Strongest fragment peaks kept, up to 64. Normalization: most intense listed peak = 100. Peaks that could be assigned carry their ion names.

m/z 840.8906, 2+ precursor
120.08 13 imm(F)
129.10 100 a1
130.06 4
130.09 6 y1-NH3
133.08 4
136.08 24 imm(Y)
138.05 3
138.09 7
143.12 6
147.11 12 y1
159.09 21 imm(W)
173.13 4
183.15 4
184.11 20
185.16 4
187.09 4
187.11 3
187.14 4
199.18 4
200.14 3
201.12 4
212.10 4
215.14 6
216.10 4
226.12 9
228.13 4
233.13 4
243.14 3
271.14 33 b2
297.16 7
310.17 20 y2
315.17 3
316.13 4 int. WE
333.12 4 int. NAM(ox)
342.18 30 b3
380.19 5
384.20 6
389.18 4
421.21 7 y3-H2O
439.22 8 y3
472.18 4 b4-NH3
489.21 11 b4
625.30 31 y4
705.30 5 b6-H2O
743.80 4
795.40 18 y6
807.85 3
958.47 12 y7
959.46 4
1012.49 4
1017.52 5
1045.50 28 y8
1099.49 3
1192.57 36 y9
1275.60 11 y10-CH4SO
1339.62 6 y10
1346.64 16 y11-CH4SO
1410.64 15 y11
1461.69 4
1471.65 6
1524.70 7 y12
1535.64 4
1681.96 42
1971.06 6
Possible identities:
1. (cam)-VNAM(ox)FSYGIWEYK (0.80)

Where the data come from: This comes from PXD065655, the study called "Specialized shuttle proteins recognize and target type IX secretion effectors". Sample organism: Flavobacterium johnsoniae. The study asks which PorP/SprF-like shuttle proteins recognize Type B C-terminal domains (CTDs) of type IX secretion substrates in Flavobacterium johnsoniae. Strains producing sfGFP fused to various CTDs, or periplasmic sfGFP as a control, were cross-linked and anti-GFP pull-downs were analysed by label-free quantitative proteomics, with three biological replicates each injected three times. Conditions of this sample: strain: CJ1827 (streptomycin-resistant derivative of ATCC 17061); material: cell lysate; medium: Casitone Yeast Extract (CYE); extract: anti-GFP co-immunoprecipitation after DSSO cross-linking. The peptides result from digestion with trypsin. Acquired on Q Exactive Plus. Fragment m/z values are singly charged equivalents where a charge could be assigned, and as recorded otherwise.